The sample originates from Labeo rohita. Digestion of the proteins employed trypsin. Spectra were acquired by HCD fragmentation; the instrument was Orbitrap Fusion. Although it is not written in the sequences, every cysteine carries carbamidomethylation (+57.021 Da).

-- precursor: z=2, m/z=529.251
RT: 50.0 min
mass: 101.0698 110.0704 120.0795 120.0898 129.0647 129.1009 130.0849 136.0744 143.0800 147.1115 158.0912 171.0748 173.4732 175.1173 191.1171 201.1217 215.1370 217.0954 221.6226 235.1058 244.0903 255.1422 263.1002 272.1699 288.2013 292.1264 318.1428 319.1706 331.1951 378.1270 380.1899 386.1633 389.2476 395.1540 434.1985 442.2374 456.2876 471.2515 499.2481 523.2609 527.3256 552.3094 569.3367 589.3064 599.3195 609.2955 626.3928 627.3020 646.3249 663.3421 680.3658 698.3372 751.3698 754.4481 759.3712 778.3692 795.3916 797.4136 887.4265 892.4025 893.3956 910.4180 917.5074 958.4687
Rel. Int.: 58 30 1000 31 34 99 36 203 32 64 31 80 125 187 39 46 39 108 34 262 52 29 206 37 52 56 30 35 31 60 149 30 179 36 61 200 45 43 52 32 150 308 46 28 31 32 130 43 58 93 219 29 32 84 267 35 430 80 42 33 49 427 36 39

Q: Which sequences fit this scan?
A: FDDQYTLR
P(correct): 99%

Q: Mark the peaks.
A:
120.0795 → imm F
795.3916 → y6
910.4180 → y7
552.3094 → y4
235.1058 → a2
680.3658 → y5
263.1002 → b2
136.0744 → imm Y
175.1173 → y1
389.2476 → y3
663.3421 → y5-NH3
378.1270 → b3
101.0698 → imm Q
292.1264 → internal QY
244.0903 → internal DQ
288.2013 → y2
893.3956 → y7-NH3
215.1370 → internal TL
778.3692 → y6-NH3
892.4025 → y7-H2O
158.0912 → y1-NH3

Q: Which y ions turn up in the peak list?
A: y1, y2, y3, y4, y5, y6 and y7.

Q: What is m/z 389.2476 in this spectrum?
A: The signal at m/z 389.2476 corresponds to y3, namely the last 3 residues (TLR), charge 1+.